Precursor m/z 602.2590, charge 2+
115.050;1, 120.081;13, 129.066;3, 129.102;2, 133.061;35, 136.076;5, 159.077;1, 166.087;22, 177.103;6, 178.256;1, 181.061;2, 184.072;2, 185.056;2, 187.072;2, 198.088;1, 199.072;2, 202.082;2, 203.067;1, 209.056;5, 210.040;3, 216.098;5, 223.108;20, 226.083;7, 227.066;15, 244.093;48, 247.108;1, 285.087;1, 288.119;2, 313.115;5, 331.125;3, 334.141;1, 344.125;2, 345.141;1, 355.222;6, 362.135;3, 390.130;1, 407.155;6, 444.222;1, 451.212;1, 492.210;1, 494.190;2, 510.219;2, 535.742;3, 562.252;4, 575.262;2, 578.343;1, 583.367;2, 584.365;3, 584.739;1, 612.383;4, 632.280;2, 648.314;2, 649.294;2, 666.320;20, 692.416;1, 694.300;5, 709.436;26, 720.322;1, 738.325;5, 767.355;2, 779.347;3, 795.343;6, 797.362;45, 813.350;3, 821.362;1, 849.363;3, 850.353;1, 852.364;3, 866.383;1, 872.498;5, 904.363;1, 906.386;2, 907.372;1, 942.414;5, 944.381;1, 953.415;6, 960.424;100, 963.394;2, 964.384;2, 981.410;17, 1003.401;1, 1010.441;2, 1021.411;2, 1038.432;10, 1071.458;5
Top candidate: DQYMRTGEGF
Probability: 0.99
Mods: none
Molecular formula: C51H74N14O18S
Theoretical neutral mass: 1202.5026 Da
Error: +0.7 ppm
Share of listed intensity explained: 70%
Cleavages seen: 8 of 9
Neutral mass: 1202.503 Da
Order not shown by the fragments: D1-Q2
Assignments:
120.081: F immonium
136.076: Y immonium
159.077: TG internal
166.087: y1
187.072: GE internal
216.098: a2
223.108: y2
226.083: b2-H2O
227.066: b2-NH3
244.093: b2
288.119: TGE internal
334.141: y3-H2O
345.141: TGEG internal
390.130: b3-NH3
407.155: b3
444.222: RTGE internal
451.212: YMR internal
492.210: y5-H2O
510.219: y5
535.742: y9-H2O 2+
648.314: y6-H2O
649.294: y6-NH3
666.320: y6
694.300: b5
767.355: a6
779.347: y7-H2O
795.343: b6
797.362: y7
852.364: b7
942.414: y8-H2O
953.415: a8
960.424: y8
963.394: b8-H2O
964.384: b8-NH3
981.410: b8
1010.441: a9
1021.411: b9-NH3
1038.432: b9
1071.458: y9-NH3

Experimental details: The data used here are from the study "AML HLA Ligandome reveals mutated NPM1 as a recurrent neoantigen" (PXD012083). Sample organism: Homo sapiens. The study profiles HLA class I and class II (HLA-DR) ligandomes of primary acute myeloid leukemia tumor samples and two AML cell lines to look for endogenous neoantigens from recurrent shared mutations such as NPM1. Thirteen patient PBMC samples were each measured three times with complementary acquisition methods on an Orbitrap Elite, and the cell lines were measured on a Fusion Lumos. Protease treatment was omitted before the peptides were measured. Method used for fragmentation: HCD.